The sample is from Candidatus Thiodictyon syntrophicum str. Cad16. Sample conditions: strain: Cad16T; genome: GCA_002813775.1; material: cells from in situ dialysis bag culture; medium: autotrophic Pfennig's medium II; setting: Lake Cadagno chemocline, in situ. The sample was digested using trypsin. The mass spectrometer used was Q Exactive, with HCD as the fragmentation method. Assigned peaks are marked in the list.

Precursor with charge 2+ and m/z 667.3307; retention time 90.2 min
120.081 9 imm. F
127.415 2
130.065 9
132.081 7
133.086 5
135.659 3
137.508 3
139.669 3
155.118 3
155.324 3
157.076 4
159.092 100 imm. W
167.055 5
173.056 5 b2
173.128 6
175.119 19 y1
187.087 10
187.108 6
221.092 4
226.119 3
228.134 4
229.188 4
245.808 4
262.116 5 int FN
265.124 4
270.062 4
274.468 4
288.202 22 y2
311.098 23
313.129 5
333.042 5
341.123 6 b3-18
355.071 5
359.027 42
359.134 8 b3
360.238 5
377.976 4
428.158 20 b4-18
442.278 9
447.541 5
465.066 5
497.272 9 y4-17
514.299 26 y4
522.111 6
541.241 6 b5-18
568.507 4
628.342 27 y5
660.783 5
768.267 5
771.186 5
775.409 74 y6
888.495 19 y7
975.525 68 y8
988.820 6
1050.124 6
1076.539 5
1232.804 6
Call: DGWSIFNPELR
ID confidence: high
Chemical formula: C61H88N16O18; Monoisotopic mass: 1332.6463 Da; Precursor error: +0.4 ppm; Matched intensity: 62%; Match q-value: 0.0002; Source protein: Glucose-1-phosphate adenylyltransferase (glgC, A0A2K8UDM4); Protein positions: 71-81; Protein's organism: Candidatus Thiodictyon; Order taken from the database: D1-G2, P8-E9